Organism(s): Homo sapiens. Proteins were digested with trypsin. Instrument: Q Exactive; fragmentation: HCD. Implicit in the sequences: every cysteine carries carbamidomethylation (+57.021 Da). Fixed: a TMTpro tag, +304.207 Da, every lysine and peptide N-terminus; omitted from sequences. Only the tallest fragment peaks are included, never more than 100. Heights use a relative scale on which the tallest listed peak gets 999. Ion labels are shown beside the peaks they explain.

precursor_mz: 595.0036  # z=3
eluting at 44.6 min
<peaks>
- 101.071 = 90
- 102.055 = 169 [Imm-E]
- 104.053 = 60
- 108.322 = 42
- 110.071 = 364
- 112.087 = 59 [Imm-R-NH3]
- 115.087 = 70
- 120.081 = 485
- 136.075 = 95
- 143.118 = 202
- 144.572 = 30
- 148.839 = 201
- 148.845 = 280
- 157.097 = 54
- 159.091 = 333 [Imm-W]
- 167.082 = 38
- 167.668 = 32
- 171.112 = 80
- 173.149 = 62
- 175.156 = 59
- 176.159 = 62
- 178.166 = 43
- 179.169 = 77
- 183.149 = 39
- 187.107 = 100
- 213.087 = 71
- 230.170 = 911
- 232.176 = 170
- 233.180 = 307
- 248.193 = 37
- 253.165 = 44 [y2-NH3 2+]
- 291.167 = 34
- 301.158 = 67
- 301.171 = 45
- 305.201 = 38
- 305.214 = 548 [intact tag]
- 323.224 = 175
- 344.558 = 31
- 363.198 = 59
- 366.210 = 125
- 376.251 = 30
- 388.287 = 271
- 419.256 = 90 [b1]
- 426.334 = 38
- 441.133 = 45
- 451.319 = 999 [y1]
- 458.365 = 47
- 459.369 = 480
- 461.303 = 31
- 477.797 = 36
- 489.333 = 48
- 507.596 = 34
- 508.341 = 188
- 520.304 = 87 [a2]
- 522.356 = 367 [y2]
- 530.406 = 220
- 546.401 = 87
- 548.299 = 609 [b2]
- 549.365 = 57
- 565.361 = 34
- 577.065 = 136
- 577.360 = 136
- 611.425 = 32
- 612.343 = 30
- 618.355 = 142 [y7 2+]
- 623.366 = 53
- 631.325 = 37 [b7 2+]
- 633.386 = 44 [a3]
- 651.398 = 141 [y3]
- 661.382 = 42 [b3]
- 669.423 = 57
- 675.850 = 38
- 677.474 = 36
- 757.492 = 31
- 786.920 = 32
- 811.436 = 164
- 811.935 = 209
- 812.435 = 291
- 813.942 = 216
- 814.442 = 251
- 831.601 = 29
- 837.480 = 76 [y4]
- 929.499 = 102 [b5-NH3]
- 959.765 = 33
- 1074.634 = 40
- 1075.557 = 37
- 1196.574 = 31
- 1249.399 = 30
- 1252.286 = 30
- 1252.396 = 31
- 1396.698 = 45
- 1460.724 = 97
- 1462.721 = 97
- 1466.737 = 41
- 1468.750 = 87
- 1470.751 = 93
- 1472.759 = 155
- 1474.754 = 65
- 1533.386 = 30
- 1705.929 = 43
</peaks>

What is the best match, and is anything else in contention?
NEIREWEAK - high

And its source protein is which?
Sorting nexin-2 (SNX2, O60749), residues 448 to 456.

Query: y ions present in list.
y1, y2, y3, y4 and y7.

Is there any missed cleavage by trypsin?
1 found, after R4.